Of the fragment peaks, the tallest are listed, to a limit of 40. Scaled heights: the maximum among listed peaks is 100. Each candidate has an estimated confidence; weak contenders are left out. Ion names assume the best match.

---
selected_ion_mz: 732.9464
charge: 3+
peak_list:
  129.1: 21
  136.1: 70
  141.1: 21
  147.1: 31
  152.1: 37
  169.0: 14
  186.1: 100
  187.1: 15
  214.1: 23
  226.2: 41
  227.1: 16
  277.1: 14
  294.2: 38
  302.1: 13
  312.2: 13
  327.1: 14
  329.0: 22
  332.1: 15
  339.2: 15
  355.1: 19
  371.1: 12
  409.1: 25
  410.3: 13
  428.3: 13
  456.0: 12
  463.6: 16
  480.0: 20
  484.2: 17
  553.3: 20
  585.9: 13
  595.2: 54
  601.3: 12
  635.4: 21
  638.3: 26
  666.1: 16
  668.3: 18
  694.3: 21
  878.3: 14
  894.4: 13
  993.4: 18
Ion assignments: y1-H2O at 129.1, y1 at 147.1, a2 at 186.1, b2 at 214.1, y2-NH3 at 277.1, y2 at 294.2, y3 at 409.1, y5 at 595.2, y6 at 694.3, y8-H3PO4 at 878.3, y9-H3PO4 at 993.4
Sequence: NVPQEES[+79.9663]LEDS[+79.9663]DVDADFK
Match confidence: firm
Formula: C85H131N21O43P2
Error: -0.5 ppm
Matched intensity: 39%
From protein: Importin subunit alpha-4 (Kpna3, O35344)
Species: Mus musculus
Neutral mass: 2195.817 Da

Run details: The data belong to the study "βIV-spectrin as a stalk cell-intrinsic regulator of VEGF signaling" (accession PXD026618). The sample is from Mus musculus. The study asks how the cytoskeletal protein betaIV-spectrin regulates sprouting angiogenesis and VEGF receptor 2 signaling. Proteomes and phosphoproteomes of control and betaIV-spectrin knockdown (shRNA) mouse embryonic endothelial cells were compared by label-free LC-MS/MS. Recorded for this sample: material: endothelial cells; extract: phosphopeptide enrichment, TiO2. The data come from Orbitrap Fusion Lumos. Low-resolution MS/MS; allow 0.5 m/z on fragment masses.